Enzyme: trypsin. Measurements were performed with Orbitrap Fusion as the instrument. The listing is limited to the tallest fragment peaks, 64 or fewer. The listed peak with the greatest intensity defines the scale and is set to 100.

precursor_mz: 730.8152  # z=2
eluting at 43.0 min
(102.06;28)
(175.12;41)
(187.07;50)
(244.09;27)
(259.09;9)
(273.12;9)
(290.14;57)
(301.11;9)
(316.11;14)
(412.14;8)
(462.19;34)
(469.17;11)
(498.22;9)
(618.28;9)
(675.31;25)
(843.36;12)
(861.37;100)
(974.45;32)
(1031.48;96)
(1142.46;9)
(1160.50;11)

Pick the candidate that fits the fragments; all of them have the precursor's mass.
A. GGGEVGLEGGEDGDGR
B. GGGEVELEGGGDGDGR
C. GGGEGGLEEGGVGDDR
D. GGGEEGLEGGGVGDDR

D fits best. Counting the matched b and y ions gives 3 for A, 3 for B, 8 for C and 11 for D.

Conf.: confident, 99%
Fragment annotation:
imm. E: 102.06
y1+: 175.12
int(GE): 187.07
int(GGE): 244.09
int(EE): 259.09
y2-NH3+: 273.12
y2+: 290.14
b4+: 301.11
int(GEE): 316.11
b5-H2O+: 412.14
y4+: 462.19
b6-H2O+: 469.17
y6+: 618.28
y7+: 675.31
b10+: 843.36
y9+: 861.37
y10+: 974.45
y11+: 1031.48
y12+: 1160.50